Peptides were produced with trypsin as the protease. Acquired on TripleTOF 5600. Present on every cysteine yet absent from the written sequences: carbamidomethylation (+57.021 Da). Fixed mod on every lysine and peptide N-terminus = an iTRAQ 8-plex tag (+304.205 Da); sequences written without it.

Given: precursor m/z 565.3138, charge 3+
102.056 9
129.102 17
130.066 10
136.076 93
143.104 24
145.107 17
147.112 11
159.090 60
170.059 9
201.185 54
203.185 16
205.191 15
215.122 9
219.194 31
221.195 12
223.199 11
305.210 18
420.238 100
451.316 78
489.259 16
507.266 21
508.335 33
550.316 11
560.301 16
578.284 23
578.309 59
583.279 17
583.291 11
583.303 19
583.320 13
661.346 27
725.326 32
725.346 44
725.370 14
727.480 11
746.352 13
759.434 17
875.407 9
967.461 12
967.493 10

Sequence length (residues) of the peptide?
Peptide length = 9 residues.

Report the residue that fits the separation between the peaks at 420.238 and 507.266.
Peak-to-peak difference 87.028; matches serine (S), residue mass 87.032.

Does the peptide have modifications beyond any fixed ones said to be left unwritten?
Yes: oxidation on M4.

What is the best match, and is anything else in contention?
DSAM[Oxidation]LEYLK, probability 0.99

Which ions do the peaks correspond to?
451.32 -> y1, 727.48 -> y3, 420.24 -> b1, 507.27 -> b2, 578.31 -> b3, 725.35 -> b4, 967.46 -> b6, 489.26 -> b2-H2O, 560.30 -> b3-H2O, 661.35 -> b4-CH4SO, 550.32 -> a3, 102.06 -> imm. E, 136.08 -> imm. Y, 305.21 -> intact tag

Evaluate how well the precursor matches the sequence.
By calculation the m/z is 565.3145, which means an error of -1.3 ppm.

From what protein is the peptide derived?
FERM domain-containing protein (EZR, A0ABI7YAY9), residues 185 to 193.